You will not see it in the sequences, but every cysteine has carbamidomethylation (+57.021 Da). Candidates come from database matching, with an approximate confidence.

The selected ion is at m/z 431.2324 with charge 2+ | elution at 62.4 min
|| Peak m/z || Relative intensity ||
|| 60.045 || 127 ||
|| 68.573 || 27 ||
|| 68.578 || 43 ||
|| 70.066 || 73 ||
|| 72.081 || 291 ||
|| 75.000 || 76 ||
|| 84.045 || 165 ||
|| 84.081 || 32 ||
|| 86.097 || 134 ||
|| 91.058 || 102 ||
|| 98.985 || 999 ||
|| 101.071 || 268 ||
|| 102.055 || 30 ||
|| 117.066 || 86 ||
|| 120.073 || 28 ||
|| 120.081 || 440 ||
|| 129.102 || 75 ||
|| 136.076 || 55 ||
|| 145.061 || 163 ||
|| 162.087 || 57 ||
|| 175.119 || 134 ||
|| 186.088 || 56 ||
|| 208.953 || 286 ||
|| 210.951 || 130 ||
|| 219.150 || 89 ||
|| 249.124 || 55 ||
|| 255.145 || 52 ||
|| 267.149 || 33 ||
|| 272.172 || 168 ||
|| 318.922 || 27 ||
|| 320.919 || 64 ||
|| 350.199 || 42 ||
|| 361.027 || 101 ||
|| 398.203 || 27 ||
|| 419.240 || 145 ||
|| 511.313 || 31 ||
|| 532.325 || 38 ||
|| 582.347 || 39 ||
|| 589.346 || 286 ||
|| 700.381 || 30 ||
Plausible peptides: {"SGQGLFPR": 0.99}
Chemical formula: C38H60N12O11; Precursor mass error: -0.2 ppm; Share of listed intensity explained: 45%; Bond coverage: 6 of 7; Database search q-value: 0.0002; Source protein: Pentacotripeptide-repeat region of PRORP domain-containing protein (LtaPh_2423600, A0A640KJ81); Position in protein: 182-189; Stretches of unproven order: S1-G2
Ions assigned:
- 60.045: a1
- 70.066: imm(P)
- 84.045: imm(Q-NH3)
- 86.097: imm(L/I)
- 101.071: imm(Q)
- 117.066: a2
- 120.081: imm(F)
- 145.061: b2
- 175.119: y1
- 255.145: y2-NH3
- 272.172: y2
- 419.240: y3
- 532.325: y4
- 589.346: y5
- 700.381: y6-NH3

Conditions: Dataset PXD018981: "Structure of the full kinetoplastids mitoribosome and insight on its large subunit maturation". Species listed for the study: Leishmania tarentolae and Trypanosoma cruzi cruzi. Proteolysis: trypsin. Instrument | Q Exactive.